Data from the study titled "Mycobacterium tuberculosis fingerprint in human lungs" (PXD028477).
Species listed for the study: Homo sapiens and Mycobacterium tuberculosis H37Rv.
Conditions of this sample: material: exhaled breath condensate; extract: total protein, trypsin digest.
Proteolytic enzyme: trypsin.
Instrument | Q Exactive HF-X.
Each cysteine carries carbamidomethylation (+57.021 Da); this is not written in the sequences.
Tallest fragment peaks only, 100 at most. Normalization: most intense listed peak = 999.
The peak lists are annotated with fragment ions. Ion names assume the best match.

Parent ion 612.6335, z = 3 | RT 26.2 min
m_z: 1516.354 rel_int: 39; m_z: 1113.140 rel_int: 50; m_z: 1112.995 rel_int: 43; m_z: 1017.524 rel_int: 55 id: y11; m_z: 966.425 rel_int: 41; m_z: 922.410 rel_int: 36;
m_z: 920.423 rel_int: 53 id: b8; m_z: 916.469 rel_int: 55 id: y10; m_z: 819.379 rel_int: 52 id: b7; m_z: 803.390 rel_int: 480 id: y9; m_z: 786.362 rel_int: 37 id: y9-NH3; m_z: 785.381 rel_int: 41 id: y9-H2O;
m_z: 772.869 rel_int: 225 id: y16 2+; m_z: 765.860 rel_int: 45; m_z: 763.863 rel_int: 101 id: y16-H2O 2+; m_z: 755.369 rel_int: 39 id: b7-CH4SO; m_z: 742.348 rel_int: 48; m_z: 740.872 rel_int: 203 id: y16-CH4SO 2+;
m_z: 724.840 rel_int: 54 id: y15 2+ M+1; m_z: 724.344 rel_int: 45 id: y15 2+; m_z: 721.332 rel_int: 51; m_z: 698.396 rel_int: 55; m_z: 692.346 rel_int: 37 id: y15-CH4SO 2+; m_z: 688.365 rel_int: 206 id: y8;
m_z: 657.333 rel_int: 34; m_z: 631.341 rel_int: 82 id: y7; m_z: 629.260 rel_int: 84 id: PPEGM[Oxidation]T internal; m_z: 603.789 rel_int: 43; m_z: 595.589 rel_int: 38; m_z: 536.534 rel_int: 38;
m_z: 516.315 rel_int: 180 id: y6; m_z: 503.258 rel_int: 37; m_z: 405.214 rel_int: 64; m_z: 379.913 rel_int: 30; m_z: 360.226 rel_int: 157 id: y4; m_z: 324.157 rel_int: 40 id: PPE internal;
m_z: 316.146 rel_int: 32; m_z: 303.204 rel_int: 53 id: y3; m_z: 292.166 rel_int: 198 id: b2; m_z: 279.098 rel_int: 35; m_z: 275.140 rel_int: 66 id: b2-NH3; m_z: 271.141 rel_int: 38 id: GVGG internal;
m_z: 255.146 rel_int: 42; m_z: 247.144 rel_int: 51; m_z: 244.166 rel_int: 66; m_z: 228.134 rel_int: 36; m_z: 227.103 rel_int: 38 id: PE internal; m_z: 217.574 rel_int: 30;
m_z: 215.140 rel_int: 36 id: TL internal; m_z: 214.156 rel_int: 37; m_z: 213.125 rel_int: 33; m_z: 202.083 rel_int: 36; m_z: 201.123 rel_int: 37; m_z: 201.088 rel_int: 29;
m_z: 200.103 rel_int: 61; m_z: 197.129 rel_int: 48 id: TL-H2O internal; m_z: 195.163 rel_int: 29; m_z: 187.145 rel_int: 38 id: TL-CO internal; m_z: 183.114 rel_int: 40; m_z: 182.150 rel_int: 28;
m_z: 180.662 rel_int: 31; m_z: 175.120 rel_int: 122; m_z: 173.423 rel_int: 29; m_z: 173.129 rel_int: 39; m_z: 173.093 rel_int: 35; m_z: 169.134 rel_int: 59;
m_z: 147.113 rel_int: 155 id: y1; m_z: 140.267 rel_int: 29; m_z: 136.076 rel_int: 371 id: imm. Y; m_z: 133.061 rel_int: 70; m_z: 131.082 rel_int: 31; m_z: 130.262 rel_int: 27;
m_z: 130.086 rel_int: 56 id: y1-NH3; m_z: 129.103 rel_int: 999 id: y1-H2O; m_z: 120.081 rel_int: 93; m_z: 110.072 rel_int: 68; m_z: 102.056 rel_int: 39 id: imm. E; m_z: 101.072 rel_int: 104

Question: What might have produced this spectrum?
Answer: YKPPEGM[Oxidation]TLN[Deamidated]GDGVGGVK
How sure: 95%